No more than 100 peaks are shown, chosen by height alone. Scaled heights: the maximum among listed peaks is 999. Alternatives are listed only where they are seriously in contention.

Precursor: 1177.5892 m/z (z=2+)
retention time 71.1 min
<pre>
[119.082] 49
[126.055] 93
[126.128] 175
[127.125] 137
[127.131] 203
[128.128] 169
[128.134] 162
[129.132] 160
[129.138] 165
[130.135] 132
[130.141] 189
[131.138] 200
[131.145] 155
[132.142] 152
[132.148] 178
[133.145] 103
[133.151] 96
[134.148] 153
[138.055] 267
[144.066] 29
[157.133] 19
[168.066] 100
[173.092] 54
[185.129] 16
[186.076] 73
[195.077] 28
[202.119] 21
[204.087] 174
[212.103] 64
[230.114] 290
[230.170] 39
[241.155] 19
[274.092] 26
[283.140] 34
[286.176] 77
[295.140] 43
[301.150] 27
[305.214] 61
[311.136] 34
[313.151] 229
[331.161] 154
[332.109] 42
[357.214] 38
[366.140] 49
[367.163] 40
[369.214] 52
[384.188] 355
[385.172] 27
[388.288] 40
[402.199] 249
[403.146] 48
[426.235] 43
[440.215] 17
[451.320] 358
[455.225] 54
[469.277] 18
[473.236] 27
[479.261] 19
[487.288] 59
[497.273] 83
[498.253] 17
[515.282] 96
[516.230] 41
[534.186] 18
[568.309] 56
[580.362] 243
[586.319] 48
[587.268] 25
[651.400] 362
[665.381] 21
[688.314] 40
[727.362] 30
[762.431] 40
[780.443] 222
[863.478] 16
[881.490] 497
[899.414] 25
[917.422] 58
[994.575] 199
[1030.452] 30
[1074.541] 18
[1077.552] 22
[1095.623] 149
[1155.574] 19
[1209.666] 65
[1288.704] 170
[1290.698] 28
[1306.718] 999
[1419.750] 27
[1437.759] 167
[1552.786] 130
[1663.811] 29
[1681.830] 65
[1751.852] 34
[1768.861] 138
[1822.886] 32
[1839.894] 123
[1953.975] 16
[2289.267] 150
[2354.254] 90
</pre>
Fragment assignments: 126.128 reporter; 127.125 reporter; 127.131 reporter; 128.128 reporter; 128.134 reporter; 129.132 reporter; 129.138 reporter; 130.135 reporter; 130.141 reporter; 131.138 reporter; 131.145 reporter; 132.142 reporter; 132.148 reporter; 133.145 reporter; 133.151 reporter; 134.148 reporter; 157.133 int. AI-CO; 173.092 int. TA; 185.129 int. AI; 202.119 a2; 212.103 b2-H2O; 230.114 b2; 283.140 int. QTA-H2O; 286.176 int. TAI; 301.150 int. QTA; 305.214 intact tag; 313.151 b3-H2O; 331.161 b3; 332.109 int. SED; 357.214 int. TAIA; 384.188 b4-H2O; 385.172 b4-NH3; 402.199 b4; 403.146 int. ASED; 426.235 int. PNTL; 451.320 y1; 487.288 a5; 497.273 b5-H2O; 498.253 b5-NH3; 515.282 b5; 568.309 b6-H2O; 580.362 y2; 586.319 b6; 651.400 y3; 762.431 y4-H2O; 780.443 y4; 863.478 y5-H2O; 881.490 y5; 899.414 b9-H2O; 917.422 b9; 994.575 y6; 1030.452 b10-H2O; 1095.623 y7; 1209.666 y8; 1288.704 y9-H2O; 1306.718 y9; 1419.750 y10-H2O; 1437.759 y10; 1552.786 y11; 1663.811 y12-H2O; 1681.830 y12; 1768.861 y13; 1822.886 y14-NH3; 1839.894 y14
Peptide call: TQTAIASEDMPNTLTEAEK(+304.21)
Confidence in the match: 99%
Modifications: a TMTpro tag on K19
Elemental formula: C92[13C]7H165N23[15N]2O38S
Monoisotopic mass: 2353.1644 Da
Mass error: -0.2 ppm
Explained intensity: 83%
Observed mass: 2353.164 Da

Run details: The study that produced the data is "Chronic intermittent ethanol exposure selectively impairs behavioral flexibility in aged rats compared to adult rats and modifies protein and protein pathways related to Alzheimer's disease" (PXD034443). Taxon: Rattus norvegicus. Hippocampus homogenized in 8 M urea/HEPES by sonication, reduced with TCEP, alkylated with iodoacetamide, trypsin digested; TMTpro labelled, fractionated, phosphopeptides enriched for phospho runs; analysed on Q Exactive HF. Sample details: material: hippocampus; time: young adult (8 weeks old at start); tmt mix: ethanol gavage and water gavage rats; fraction: 5. Cleaved with trypsin. Instrument = Q Exactive HF.